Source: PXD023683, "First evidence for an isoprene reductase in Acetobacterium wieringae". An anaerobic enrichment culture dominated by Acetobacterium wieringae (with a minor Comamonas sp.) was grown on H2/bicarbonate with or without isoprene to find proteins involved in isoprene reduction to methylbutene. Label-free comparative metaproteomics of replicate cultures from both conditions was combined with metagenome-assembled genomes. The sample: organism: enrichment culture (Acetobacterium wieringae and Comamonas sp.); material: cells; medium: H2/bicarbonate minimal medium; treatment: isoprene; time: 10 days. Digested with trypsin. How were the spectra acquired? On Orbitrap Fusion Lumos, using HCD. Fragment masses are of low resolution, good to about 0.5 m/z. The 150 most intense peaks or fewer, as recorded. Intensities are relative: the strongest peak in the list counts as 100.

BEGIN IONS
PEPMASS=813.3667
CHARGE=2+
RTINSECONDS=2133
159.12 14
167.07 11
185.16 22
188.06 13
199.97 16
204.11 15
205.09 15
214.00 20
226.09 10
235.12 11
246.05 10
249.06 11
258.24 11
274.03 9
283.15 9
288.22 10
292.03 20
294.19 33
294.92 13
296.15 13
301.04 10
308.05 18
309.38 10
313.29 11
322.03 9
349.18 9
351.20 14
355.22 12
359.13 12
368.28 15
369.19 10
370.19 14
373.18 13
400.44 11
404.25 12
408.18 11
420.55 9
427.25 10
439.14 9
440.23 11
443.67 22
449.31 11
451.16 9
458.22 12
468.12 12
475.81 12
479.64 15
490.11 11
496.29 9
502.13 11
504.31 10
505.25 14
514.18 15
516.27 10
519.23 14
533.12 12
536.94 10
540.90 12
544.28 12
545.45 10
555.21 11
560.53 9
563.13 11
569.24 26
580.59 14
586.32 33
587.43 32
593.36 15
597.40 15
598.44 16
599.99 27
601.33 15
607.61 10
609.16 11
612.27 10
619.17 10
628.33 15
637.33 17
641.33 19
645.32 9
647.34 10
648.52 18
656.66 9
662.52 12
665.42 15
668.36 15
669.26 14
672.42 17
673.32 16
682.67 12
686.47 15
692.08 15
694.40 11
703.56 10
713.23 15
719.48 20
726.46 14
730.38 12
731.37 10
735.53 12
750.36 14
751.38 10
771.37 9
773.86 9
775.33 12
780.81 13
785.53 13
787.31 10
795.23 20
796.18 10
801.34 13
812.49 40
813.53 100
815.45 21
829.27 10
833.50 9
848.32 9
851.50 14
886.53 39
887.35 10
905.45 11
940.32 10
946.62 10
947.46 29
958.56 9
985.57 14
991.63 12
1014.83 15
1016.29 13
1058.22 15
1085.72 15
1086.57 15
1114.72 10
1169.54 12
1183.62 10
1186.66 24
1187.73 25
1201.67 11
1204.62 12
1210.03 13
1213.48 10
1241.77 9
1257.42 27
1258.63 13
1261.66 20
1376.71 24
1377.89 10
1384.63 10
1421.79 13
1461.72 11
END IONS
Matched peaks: 205.09 y1, 368.28 y2, 641.33 y5, 958.56 y8, 648.52 y11(2+), 468.12 b4, 597.40 b5, 668.36 b6, 815.45 b7, 886.53 b8, 985.57 b9, 1114.72 b10, 1201.67 b11, 1421.79 b13, 313.29 b3-H2O, 451.16 b4-NH3, 1183.62 b11-H2O, 440.23 a4, 159.12 imm. W, 887.35 b8+i
Peptide call: TQTHEAFAVESGYW (confidence 90%)
Formula: C74H100N18O24; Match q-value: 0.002; Termini: one end was not made by the enzyme; Stretches of unproven order: T1-T3